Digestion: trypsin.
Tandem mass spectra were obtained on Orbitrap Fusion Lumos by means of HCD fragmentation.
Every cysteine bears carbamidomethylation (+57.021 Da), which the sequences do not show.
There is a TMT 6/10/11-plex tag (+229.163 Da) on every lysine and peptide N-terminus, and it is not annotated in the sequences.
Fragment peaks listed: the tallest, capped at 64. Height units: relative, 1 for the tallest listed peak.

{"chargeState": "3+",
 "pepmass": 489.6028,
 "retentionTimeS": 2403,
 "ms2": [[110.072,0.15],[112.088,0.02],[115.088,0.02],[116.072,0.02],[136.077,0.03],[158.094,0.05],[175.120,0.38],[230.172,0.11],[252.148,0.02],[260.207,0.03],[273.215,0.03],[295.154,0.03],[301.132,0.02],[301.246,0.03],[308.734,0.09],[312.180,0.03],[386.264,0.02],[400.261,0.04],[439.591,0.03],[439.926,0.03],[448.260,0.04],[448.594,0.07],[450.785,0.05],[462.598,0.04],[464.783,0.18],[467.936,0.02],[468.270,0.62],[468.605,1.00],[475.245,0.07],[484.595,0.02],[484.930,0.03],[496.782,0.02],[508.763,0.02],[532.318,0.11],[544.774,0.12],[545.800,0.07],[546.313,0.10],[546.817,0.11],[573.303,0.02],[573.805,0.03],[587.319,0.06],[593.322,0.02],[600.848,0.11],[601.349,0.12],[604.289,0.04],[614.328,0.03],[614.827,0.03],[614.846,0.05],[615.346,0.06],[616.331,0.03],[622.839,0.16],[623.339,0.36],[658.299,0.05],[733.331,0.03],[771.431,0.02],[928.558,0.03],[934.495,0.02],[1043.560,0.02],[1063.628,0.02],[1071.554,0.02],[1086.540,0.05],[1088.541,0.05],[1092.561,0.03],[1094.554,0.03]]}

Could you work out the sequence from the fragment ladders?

The precursor m/z of 489.6028 at charge 3+ translates to a neutral mass of 1465.787 Da.

y-ion ladder, read starting at the C-terminus, from H2O plus a proton (19.018):
y1 175.120: +156.102 = R
y2 312.180: +137.060 = H
y3 475.245: +163.065 = Y
y4 604.289: +129.044 = E
y5 733.331: +129.042 = E
MH+ - last y ion: 733.46 = possibly K(+229.16) + M(+15.99), after taking off the terminal +229.16 (order not shown)

Putting the steps together: <gap 733.46>EEYHR. This is not a full sequence.

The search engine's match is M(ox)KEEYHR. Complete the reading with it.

Gap 733.46 -> (tmt)-M(ox)K(tmt) (733.456)
Its calculated mass is 1465.775 Da, and the precursor gives 1465.787.

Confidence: 99%
Interpreted peaks:
mz,ion
468.605,parent-CH4SO 3+ isotope
468.270,parent-CH4SO 3+
175.120,y1
110.072,immonium H
230.172,whole tag
475.245,y3
545.800,y6 2+
158.094,y1-NH3
604.289,y4
733.331,y5
295.154,y2-NH3
928.558,b4-CH4SO
136.077,immonium Y
312.180,y2
496.782,b4 2+
112.088,immonium R-NH3